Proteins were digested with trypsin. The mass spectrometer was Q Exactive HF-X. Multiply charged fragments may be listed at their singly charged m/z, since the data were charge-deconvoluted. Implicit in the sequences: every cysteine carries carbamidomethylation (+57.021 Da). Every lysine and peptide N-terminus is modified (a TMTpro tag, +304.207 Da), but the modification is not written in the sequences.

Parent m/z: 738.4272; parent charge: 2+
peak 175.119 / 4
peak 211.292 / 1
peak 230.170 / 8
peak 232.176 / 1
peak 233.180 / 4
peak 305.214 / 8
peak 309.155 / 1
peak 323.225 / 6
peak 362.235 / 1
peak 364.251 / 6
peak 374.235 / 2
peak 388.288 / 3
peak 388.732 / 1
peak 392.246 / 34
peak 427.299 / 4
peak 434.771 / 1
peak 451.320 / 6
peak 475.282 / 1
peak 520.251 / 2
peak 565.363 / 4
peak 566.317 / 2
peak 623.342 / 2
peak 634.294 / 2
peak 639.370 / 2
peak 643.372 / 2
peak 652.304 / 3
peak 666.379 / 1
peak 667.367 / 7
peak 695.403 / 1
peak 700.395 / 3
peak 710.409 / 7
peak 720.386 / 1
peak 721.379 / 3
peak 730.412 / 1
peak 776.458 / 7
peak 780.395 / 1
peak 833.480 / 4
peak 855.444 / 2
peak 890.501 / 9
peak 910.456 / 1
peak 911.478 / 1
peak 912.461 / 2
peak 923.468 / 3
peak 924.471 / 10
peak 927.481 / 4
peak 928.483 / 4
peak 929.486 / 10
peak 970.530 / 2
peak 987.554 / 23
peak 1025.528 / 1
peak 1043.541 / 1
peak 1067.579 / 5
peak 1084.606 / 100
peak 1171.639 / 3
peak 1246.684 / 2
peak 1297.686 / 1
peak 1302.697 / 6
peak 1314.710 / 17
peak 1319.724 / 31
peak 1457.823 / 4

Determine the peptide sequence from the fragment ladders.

Precursor neutral mass is 1474.840 Da (m/z 738.4272, charge state 2+).

y ladder from the C-terminus, baseline water + proton = 19.018:
y1 451.320: +432.302 = K(+304.21)
y2 565.363: +114.043 = N
y4 776.458: +211.095 = a gap (could be N + P, in either order)
y5 833.480: +57.022 = G
y6 890.501: +57.021 = G
y7 987.554: +97.053 = P
y8 1084.606: +97.052 = P
Gap from the last y ion to MH+: 391.24 = S with the terminal +304.21

From the N-terminus, the b series, with one proton (1.007) as its origin:
b1 392.246: +391.239 = S with the terminal +304.21
b ion 643.372: +251.126 = a gap (residues unknown)
b ion 700.395: +57.023 = G
b ion 1025.528: +325.133 = a gap (residues unknown)
Gap between the last b ion and the whole peptide (MH+, less water): 432.31 = K(+304.21)

What the steps support is SPPGG<gap 211.095>NK; they leave the rest open.

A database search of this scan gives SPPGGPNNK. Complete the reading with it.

Gap 211.095 -> PN (211.096)
Whole peptide: calculated 1474.839 Da, measured 1474.840.

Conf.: very strong
Explained peaks: 451.320: y1, 565.363: y2, 776.458: y4, 388.732: y4++, 833.480: y5, 890.501: y6, 987.554: y7, 1084.606: y8, 392.246: b1, 643.372: b4, 700.395: b5, 1025.528: b8, 970.530: y7-NH3, 1067.579: y8-NH3, 364.251: a1, 309.155: internal PPGG, 520.251: internal PPGGPN, 305.214: cleaved tag